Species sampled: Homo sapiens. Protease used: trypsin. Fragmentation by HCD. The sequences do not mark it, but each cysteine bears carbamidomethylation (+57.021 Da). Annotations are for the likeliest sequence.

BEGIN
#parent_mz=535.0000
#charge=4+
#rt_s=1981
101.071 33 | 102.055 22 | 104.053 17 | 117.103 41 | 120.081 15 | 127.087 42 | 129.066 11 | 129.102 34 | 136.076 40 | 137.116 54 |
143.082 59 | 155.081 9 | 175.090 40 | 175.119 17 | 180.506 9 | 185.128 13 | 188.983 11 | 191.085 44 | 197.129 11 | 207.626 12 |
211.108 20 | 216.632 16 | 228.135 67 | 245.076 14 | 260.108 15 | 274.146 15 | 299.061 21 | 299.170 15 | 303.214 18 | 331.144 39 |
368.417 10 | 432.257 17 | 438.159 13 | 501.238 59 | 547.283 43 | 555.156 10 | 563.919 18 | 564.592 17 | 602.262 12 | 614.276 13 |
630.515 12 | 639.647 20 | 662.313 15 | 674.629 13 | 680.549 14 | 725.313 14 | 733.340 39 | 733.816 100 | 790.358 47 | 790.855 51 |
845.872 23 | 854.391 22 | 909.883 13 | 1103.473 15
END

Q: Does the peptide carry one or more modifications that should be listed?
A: Yes, the peptide has deamidation on N15.

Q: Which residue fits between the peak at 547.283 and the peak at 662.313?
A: The gap comes to 115.030. The residue that fits is aspartate (D), residue mass 115.027.

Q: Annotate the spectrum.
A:
mz,ion
101.071,immonium Q
102.055,immonium E
104.053,immonium M
175.119,y1
207.626,y3-18(2+)
211.108,b2-17
216.632,y3(2+)
228.135,b2
274.146,y4(2+)
299.170,b3
303.214,y2
331.144,QAM internal
432.257,y3
547.283,y4
662.313,y5
733.816,y12(2+)
790.358,y13(2+)
790.855,y13(2+)+i
845.872,y14-17(2+)
854.391,y14(2+)

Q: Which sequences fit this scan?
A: {"VQAMQISSEKEEDDN[Deamidated]EKR": "99%"}